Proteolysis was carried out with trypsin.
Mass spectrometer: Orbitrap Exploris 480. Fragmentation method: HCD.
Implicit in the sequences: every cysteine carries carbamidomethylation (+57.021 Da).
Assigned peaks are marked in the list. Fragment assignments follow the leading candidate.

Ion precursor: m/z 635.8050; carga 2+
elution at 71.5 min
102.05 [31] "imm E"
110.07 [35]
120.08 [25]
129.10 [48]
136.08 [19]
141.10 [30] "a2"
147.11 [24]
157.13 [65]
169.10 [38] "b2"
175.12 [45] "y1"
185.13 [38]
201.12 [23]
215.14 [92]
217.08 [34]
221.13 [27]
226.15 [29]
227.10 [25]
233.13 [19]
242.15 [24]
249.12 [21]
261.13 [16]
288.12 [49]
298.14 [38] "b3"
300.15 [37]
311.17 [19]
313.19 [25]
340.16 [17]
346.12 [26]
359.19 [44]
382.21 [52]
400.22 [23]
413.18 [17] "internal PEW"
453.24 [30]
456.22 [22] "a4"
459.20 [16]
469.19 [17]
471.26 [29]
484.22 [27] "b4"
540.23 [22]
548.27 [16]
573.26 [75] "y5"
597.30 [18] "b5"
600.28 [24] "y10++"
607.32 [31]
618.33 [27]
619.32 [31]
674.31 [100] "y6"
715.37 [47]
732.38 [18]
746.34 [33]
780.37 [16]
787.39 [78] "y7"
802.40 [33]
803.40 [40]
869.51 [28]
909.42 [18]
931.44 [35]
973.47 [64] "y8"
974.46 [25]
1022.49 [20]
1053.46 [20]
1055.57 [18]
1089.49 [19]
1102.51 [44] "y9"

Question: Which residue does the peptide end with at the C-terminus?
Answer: Arginine, R.

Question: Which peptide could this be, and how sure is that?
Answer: {"APEWITPGEDR": 0.99}
Looks chimeric with: CNAICPGTVESPSLQDR [z=3] - 346.12 b3, 459.20 b4, 715.37 y6, 802.40 y7, 931.44 y8